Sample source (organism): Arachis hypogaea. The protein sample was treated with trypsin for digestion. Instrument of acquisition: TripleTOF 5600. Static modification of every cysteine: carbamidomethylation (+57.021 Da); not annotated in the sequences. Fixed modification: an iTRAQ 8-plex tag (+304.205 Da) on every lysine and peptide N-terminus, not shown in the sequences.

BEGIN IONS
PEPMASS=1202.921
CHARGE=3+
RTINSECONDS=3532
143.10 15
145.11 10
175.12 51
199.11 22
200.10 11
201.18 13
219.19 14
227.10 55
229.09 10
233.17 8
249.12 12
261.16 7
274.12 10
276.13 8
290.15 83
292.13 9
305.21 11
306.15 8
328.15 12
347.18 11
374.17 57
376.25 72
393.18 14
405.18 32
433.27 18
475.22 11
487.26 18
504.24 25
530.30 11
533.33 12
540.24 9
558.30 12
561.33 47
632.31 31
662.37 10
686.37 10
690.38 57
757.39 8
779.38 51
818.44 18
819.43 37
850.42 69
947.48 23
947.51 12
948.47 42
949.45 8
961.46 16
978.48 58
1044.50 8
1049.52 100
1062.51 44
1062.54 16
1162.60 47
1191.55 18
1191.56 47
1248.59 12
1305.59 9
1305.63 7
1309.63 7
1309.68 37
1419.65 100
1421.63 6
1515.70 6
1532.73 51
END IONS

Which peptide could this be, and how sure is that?
AGQEEENEGGNIFSGFTPEFLAQAFQVDDR
Probability: 99%
Alternative assignments: none close

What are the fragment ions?
175.12 y1+; 290.15 y2+; 405.18 y3+; 504.24 y4+; 632.31 y5+; 779.38 y6+; 850.42 y7+; 978.48 y8+; 1049.52 y9+; 1162.60 y10+; 1309.63 y11+; 376.25 b1+; 433.27 b2+; 561.33 b3+; 690.38 b4+; 819.43 b5+; 948.47 b6+; 1062.51 b7+; 1191.55 b8+; 1248.59 b9+; 1305.59 b10+; 1419.65 b11+; 1532.73 b12+; 961.46 y8-NH3+; 1044.50 b7-H2O+; 1515.70 b12-NH3+; 533.33 a3+; 199.11 internal-TP; 200.10 internal-AQ; 227.10 internal-PE; 233.17 internal-IF-CO; 249.12 internal-FT; 261.16 internal-IF; 274.12 internal-FSG-H2O; 276.13 internal-FQ; 292.13 internal-FSG; 306.15 internal-GFT; 328.15 internal-TPE; 347.18 internal-QAF; 374.17 internal-PEF; 393.18 internal-SGFT; 475.22 internal-FTPE; 487.26 internal-PEFL; 558.30 internal-PEFLA

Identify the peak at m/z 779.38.
Assignment for m/z 779.38: y6+, i.e. the last 6 residues (FQVDDR), charge 1+.

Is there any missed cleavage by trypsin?
Zero missed sites.